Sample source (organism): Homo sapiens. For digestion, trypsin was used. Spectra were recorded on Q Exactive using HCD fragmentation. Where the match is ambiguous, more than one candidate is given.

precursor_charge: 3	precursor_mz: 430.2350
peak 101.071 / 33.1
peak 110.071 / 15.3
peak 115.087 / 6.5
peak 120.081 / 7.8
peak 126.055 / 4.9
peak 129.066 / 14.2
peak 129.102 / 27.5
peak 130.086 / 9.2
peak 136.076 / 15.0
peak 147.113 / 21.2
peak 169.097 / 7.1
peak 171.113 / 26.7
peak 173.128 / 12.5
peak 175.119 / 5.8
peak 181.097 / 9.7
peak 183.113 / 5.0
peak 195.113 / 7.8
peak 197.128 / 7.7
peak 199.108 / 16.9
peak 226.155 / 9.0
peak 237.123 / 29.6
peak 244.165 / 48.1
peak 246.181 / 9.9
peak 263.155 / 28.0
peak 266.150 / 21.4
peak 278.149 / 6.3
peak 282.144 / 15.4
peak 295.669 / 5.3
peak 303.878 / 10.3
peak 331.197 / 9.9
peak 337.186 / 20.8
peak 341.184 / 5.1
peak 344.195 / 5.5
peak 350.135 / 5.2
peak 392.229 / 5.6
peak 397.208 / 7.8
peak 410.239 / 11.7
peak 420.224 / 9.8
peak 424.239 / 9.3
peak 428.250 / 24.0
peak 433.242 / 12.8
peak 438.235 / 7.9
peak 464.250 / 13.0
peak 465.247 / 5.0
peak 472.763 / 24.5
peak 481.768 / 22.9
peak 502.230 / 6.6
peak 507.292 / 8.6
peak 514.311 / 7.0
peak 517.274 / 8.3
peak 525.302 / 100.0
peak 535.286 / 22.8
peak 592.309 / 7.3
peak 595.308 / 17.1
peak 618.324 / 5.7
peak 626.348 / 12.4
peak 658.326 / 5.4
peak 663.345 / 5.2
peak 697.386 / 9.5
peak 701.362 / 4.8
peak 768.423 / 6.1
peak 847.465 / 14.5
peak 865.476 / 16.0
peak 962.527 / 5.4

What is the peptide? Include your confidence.
GAPTPPAATPPSPK, 99%

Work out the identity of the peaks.
a2 101.071; b2 129.066; y1-H2O 129.102; y1-NH3 130.086; y1 147.113; int. AP 169.097; int. PT-CO 171.113; int. PT-H2O 181.097; int. PP 195.113; int. PT 199.108; y2-H2O 226.155; y2 244.165; y5++ 263.155; int. PPA 266.150; int. PPS 282.144; y3 331.197; int. PPAA 337.186; int. PAAT 341.184; y4-H2O 410.239; y4 428.250; y9++ 433.242; int. PPAAT 438.235; int. PTPPA 464.250; y10-H2O++ 472.763; y10++ 481.768; y5-H2O 507.292; y5 525.302; int. PTPPAA 535.286; b7 592.309; y6 626.348; b8 663.345; y7 697.386; y8 768.423; y9-H2O 847.465; y9 865.476; y10 962.527